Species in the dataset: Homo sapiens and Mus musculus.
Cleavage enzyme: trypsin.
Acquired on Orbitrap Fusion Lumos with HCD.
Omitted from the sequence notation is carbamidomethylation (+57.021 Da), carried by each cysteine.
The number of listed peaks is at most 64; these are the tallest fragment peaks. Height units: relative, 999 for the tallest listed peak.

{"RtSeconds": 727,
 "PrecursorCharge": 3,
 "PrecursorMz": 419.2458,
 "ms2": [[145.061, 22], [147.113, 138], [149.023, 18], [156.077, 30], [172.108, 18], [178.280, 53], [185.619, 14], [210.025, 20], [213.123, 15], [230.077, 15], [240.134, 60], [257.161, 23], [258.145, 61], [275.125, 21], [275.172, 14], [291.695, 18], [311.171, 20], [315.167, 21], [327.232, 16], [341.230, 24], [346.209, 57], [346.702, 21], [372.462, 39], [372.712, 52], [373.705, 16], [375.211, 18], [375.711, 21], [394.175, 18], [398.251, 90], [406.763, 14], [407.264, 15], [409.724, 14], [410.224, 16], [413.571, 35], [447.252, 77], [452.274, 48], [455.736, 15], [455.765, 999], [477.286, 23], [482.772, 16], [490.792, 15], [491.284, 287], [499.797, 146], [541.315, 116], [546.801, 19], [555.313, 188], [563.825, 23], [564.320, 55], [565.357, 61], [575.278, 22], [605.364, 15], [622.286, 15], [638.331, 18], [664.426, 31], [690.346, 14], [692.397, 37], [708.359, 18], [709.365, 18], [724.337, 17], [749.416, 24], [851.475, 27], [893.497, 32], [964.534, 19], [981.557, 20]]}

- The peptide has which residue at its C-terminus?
  Lysine, symbol K.

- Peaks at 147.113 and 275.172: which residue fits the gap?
  The residue mass of glutamine (Q) is 128.059, which matches the gap of 128.059.

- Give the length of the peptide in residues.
  A total of 11 residues.

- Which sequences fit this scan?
  RGRVLVNDAQK (secure, 99%)

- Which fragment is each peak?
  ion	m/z
b8^2	455.765
b9^2	491.284
b10^2	555.313
y1	147.113
b7^2	398.251
b8-NH3^2	447.252
b5-NH3	565.357
y2-NH3	258.145
y3	346.209
b4-NH3	452.274
precursor-NH3^3	413.571
b8-NH3	893.497
b6-NH3	664.426
b6^2	341.230
y2-H2O	257.161
y5	575.278
b9	981.557
b9-NH3	964.534
b10-NH3^2	546.801
b5^2	291.695
b9-NH3^2	482.772
internal-ND	230.077
y2	275.172
b3^2	185.619

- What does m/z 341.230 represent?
  mz=341.230; ion=b6^2; description=the first 6 residues (RGRVLV), charge 2+